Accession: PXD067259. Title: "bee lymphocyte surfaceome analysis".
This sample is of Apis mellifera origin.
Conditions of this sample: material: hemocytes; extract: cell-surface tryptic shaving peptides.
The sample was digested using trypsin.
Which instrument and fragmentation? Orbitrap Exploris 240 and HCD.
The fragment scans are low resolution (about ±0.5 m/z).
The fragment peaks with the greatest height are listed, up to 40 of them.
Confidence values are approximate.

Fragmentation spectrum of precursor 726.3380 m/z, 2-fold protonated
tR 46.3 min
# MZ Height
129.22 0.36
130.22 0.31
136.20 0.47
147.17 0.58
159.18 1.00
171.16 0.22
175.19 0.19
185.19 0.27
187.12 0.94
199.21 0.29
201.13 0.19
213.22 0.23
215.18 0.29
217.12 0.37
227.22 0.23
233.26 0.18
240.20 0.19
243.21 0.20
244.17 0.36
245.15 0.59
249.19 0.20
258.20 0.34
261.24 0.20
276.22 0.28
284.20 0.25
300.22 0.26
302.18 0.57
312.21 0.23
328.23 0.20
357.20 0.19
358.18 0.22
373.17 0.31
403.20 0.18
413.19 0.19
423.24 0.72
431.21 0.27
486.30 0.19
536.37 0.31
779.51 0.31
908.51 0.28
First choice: DADELEGWIFEK - 99%
Mods: none
Elemental formula: C66H94N14O23
Calculated mass: 1450.6616 Da
Matched intensity: 42%
Backbone bonds with an ion: 9 of 11
Source protein: Spectrin alpha chain isoform X1 (551291, A0A7M7IGA1)
Location: 55-66
Measured neutral mass: 1450.661 Da
Ion assignments:
129.22	y1-H2O
147.17	y1
187.12	b2
258.20	y2-H2O
276.22	y2
284.20	b3-H2O
302.18	b3
403.20	a4
413.19	b4-H2O
423.24	y3
431.21	b4
536.37	y4
779.51	y6
908.51	y7